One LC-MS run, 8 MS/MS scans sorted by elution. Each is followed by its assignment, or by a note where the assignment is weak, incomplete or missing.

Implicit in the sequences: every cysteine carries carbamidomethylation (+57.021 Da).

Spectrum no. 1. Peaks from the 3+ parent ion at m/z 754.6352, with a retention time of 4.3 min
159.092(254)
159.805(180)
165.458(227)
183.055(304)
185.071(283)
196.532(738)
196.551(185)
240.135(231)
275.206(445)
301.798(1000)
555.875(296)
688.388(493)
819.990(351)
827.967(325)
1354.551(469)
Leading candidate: unassigned

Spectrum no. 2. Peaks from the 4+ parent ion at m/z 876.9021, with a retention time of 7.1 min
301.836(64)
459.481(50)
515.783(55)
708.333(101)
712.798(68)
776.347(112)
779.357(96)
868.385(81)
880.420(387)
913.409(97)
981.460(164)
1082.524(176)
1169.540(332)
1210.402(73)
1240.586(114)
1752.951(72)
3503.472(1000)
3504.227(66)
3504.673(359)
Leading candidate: no confident match

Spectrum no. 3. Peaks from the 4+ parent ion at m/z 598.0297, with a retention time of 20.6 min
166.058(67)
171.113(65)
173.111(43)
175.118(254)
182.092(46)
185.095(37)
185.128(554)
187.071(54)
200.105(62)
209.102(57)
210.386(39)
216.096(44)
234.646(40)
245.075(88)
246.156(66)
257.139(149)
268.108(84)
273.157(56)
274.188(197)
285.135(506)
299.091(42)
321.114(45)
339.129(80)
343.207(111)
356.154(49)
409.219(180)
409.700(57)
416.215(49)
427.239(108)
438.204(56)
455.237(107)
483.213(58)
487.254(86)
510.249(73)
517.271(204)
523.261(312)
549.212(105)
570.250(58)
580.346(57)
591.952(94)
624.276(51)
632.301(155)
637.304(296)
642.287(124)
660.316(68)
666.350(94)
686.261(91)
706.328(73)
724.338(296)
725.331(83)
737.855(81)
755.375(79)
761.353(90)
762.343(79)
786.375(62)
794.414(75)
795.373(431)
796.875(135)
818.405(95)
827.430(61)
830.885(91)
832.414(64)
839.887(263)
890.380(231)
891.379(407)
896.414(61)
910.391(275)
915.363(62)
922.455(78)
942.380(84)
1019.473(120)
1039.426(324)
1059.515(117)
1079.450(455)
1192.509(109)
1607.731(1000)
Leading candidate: unassigned

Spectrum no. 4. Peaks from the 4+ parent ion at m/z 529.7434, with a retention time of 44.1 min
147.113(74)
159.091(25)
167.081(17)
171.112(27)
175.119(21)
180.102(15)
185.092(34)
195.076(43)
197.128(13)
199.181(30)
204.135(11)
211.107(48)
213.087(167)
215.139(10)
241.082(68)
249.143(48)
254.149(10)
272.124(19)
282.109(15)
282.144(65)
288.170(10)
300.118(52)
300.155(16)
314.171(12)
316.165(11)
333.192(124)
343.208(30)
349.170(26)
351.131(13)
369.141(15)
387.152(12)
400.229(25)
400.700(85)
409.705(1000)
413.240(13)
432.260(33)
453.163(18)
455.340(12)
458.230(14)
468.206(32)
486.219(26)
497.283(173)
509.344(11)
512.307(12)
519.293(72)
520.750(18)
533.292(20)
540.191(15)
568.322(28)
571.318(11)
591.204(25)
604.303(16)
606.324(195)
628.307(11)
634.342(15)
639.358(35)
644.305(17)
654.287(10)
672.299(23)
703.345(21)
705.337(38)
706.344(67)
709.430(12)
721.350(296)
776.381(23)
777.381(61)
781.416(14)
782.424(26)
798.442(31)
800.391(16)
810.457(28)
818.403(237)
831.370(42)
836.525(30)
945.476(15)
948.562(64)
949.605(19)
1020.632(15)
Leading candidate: no confident match
A peptide near this m/z would explain some peaks: VAEIVKPVIAAPGPAR/3 at m/z 529.99, with 171.112: b(2), 175.119: y(1), 300.155: b(3), 343.208: y(3), 400.229: y(4), 413.240: b(4), 497.283: y(5), 512.307: b(5), 568.322: y(6), 639.358: y(7), 836.525: b(8), 948.562: y(10), 949.605: b(9)

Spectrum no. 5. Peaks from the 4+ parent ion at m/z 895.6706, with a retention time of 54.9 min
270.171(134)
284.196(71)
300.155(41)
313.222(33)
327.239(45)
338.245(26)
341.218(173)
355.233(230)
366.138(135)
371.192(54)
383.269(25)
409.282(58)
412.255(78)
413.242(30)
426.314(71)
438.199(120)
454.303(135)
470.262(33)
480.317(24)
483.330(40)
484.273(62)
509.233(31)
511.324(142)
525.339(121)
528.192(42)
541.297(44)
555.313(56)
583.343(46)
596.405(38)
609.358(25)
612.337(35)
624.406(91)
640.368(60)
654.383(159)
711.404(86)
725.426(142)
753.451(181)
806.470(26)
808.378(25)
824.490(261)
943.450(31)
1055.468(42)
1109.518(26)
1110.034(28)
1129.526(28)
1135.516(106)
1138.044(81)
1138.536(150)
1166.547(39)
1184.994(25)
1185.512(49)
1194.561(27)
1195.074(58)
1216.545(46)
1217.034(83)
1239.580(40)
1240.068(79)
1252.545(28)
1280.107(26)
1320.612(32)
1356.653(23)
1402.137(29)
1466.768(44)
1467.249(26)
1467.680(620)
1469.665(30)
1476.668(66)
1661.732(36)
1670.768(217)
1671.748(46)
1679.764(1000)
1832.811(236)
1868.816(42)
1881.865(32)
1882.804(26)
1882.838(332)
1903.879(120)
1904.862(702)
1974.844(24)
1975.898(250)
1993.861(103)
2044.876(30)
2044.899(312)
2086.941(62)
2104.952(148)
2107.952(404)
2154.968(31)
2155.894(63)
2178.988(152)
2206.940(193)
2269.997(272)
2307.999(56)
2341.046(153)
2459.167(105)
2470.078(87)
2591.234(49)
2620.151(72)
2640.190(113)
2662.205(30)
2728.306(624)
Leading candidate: unknown

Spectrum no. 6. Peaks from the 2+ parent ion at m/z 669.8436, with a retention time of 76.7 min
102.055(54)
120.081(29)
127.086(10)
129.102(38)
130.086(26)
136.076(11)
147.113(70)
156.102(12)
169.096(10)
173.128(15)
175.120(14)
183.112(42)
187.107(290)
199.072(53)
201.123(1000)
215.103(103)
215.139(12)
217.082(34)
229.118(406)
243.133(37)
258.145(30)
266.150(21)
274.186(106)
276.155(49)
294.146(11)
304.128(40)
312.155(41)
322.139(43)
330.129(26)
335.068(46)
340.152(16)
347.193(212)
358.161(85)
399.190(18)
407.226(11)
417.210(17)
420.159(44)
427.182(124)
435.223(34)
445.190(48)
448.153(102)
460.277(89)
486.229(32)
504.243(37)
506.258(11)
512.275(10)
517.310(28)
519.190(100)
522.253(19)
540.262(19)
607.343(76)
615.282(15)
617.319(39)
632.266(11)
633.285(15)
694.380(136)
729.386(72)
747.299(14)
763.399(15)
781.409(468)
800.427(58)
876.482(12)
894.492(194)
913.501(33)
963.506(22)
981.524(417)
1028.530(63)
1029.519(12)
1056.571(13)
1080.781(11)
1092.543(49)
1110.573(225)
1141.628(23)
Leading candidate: unidentified

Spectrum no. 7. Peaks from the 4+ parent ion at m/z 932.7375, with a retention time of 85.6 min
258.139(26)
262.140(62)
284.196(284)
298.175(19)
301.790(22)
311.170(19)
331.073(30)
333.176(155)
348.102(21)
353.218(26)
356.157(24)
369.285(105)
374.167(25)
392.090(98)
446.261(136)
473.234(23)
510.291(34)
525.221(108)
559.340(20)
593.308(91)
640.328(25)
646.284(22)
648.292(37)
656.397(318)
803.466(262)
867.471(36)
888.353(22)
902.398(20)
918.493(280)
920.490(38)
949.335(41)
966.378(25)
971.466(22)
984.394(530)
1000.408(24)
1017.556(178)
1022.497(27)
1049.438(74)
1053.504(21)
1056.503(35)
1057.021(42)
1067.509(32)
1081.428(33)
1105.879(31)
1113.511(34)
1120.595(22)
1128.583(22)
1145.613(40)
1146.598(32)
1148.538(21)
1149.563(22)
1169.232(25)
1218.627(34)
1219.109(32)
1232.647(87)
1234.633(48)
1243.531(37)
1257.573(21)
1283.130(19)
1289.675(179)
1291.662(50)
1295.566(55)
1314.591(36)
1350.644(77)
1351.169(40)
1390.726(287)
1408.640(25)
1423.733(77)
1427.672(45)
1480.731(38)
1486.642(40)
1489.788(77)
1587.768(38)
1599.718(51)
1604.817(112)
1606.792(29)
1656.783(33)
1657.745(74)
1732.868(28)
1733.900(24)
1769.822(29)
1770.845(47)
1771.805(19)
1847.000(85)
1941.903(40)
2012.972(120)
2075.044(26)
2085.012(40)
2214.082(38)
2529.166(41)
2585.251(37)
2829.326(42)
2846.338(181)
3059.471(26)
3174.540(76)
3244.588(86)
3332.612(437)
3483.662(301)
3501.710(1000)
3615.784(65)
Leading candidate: not identified

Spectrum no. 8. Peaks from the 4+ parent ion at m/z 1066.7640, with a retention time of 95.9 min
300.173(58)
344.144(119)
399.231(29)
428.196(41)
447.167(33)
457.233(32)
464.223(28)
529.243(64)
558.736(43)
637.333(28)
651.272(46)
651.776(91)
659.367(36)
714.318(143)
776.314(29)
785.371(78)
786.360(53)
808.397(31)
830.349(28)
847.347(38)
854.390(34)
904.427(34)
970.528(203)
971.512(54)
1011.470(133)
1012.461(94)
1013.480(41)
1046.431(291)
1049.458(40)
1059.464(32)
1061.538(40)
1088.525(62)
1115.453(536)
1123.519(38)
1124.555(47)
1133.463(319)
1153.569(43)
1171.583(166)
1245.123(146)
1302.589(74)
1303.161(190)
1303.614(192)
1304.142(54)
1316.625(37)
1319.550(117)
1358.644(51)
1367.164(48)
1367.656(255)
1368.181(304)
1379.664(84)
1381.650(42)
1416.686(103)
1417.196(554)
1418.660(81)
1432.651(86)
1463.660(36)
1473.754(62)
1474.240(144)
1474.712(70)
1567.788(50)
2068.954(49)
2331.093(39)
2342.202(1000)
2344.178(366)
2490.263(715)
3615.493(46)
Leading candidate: no confident match

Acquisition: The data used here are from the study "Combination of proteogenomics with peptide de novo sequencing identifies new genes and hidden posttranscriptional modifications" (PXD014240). Sampled organism(s): Sordaria macrospora. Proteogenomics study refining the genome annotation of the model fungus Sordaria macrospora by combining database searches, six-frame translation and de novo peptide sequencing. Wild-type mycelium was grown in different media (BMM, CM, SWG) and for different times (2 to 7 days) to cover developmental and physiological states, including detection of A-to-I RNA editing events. The digestion used trypsin.